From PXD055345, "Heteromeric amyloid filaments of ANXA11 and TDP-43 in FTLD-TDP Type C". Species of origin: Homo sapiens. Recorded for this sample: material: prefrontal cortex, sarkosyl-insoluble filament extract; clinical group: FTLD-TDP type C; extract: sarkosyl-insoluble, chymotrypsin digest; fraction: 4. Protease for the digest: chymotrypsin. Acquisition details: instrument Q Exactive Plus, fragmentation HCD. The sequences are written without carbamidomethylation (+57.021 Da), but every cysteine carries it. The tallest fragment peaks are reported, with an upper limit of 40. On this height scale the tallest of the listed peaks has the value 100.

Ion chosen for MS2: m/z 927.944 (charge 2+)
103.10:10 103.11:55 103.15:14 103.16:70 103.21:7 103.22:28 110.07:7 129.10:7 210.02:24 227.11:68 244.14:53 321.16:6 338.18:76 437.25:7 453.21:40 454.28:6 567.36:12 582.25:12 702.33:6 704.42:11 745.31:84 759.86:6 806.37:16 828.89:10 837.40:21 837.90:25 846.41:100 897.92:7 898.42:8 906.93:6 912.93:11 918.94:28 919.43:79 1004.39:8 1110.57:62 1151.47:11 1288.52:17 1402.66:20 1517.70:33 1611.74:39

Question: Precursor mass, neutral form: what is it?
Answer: M = (m/z − 1.00728) × 2 = 1853.873 Da.

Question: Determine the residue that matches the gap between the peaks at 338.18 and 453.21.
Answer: The residue matching the gap of 115.03 is aspartate (D), residue mass 115.03.

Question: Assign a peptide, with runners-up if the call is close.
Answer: SRPIIHFGSDYEDRY [very strong]

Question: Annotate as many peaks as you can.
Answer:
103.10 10 unassigned
103.11 55 unassigned
103.15 14 unassigned
103.16 70 unassigned
103.21 7 unassigned
103.22 28 unassigned
110.07 7 imm(H)
129.10 7 unassigned
210.02 24 unassigned
227.11 68 b2-NH3
244.14 53 b2
321.16 6 y2-NH3
338.18 76 y2
437.25 7 b4-NH3
453.21 40 y3
454.28 6 b4
567.36 12 b5
582.25 12 y4
702.33 6 unassigned
704.42 11 b6
745.31 84 y5
759.86 6 unassigned
806.37 16 y13²⁺
828.89 10 b14-NH3²⁺
837.40 21 b14²⁺
837.90 25 b14²⁺ M+1
846.41 100 unassigned
897.92 7 unassigned
898.42 8 unassigned
906.93 6 unassigned
912.93 11 unassigned
918.94 28 precursor-H2O²⁺
919.43 79 precursor-NH3²⁺
1004.39 8 y8
1110.57 62 b10
1151.47 11 y9
1288.52 17 y10
1402.66 20 unassigned
1517.70 33 b13
1611.74 39 y13